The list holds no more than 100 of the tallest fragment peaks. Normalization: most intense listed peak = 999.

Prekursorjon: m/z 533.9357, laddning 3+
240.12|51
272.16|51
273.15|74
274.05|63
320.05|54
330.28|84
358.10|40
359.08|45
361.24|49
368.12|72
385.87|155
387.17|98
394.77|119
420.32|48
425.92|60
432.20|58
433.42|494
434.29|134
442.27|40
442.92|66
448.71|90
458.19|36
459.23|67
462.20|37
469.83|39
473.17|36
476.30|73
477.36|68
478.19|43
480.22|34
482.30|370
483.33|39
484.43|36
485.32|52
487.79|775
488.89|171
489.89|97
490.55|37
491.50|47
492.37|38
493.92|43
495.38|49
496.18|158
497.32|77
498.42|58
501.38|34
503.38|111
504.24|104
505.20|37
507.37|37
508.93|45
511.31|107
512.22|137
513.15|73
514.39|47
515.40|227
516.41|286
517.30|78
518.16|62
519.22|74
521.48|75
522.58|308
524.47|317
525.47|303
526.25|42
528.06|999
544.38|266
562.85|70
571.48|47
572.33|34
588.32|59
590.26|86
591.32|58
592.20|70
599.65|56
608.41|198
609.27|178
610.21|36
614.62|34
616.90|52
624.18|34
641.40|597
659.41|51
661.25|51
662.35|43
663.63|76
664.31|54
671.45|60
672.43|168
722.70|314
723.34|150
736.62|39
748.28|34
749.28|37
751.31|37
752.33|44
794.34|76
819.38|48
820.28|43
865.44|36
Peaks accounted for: y_5 659.41, y_5++ 330.28, y_6++ +E 394.77, y_8++ +GE 487.79, y_11++ +QQL 672.43, y_11+++ 448.71, y_5-H2O 641.40, y_6-H2O++ 385.87, b_4-NH3 496.18, y_9++ or y_4-H2O 544.38, y_10++ or b_5-H2O 608.41, prec-H2O+++ 528.06
Proposed peptide: QQQQLGEEPQKMR [almost certain]
Modified residues: none; Chemical formula: C65H110N22O23S; Calculated mass: 1598.7835 Da; Cleavages seen: 4 of 12; Source protein: Semaphorin-3C (Sema3c, Q62181); Taxon: Mus musculus; Measured neutral mass: 1598.785 Da

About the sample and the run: organism=Mus musculus. Sample conditions: material: pulmonary artery smooth muscle cells; genotype: BMPR2 mutant, PERK conditional knockout; treatment: hypoxia. The protein sample was treated with trypsin for digestion. The instrument in this experiment was Orbitrap Fusion ETD. Fragment tolerance: 0.5 m/z.